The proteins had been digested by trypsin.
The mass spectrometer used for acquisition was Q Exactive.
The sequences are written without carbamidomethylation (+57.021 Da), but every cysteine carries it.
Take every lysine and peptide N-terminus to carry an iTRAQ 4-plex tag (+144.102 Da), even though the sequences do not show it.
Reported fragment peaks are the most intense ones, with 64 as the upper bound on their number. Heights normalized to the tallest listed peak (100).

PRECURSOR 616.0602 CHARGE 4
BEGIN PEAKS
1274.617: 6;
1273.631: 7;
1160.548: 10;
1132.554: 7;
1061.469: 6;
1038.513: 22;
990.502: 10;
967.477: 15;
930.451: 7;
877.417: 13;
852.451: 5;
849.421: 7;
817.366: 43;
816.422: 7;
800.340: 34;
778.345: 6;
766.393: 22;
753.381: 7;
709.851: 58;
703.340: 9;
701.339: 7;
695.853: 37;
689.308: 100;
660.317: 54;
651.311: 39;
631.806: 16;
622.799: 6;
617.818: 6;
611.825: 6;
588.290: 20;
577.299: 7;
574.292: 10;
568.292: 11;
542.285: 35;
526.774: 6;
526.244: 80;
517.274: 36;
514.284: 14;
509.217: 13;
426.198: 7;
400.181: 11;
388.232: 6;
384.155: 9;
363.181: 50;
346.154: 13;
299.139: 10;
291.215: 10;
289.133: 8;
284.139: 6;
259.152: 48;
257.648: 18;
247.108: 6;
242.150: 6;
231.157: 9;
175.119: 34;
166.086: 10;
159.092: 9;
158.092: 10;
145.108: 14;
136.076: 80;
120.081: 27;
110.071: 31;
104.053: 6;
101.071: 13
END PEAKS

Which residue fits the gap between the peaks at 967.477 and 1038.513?
The spacing comes out at 71.036. That corresponds to alanine (A), residue mass 71.037.

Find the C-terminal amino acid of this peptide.
Arginine [R].

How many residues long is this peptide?
Residue count: 20.

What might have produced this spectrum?
NPWPNVDAHSGVLLQYYGMR
Est. probability: 99%

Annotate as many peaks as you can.
689.31  y5
526.24  y4
136.08  imm(Y)
709.85  b12++
660.32  b11++
363.18  y3
259.15  b1
817.37  y6
651.31  b11-H2O++
542.29  b3
175.12  y1
800.34  y6-NH3
110.07  imm(H)
1038.51  b8
766.39  b13++
588.29  b9++
631.81  b10++
967.48  b7
145.11  tag ion
509.22  y4-NH3
346.15  y3-NH3
101.07  imm(Q)
400.18  internal NVDA
158.09  y1-NH3
384.16  internal YYG
231.16  a1
159.09  imm(W)
289.13  y2-NH3
753.38  b5
930.45  y7
426.20  internal PNVD
701.34  b12-NH3++
622.80  b10-H2O++
242.15  internal LQ
104.05  imm(M)
284.14  internal PW
852.45  b6